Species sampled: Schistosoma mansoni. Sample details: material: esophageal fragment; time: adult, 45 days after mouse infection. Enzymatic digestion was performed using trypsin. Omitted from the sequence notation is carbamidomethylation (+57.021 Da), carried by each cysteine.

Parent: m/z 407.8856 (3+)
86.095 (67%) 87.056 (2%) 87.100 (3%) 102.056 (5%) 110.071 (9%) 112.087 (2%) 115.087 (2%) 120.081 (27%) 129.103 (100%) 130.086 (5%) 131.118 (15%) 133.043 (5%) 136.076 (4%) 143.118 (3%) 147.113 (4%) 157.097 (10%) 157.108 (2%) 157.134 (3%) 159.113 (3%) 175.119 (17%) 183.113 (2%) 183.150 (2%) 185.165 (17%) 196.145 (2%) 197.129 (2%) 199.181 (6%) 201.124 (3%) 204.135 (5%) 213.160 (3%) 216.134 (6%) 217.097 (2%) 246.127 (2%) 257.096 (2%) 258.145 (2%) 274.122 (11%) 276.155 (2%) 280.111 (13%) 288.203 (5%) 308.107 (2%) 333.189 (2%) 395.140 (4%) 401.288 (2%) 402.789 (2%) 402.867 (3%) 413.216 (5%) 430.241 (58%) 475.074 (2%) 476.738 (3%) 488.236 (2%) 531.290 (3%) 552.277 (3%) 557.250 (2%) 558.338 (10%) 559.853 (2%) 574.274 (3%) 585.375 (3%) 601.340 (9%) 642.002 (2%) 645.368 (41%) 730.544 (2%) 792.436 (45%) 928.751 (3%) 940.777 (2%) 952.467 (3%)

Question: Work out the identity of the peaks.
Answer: 175.119 -> y1 +R; 333.189 -> y3 +TG; 430.241 -> y4 +P; 558.338 -> y5 +K; 645.368 -> y6 +S; 792.436 -> y7 +F; 952.467 -> y8 +C; 476.738 -> y8^2; 157.097 -> b2 +GV; 157.108 -> y1-H2O; 413.216 -> y4-NH3; 129.103 -> a2; 185.165 -> int VL-CO; 213.160 -> int VL; 216.134 -> int SK; 246.127 -> int LC-CO; 274.122 -> int LC; 280.111 -> int CF-CO; 308.107 -> int CF; 395.140 -> int CFS; 86.095 -> imm(L/I); 112.087 -> imm(R-NH3); 120.081 -> imm(F); 133.043 -> imm(C(cam)); 87.100 -> imm(L/I) 13C

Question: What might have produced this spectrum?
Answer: GVLCFSKPTGR [high]

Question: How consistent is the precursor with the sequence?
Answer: Taking 407.8851 as the calculated m/z, the error equals +1.1 ppm.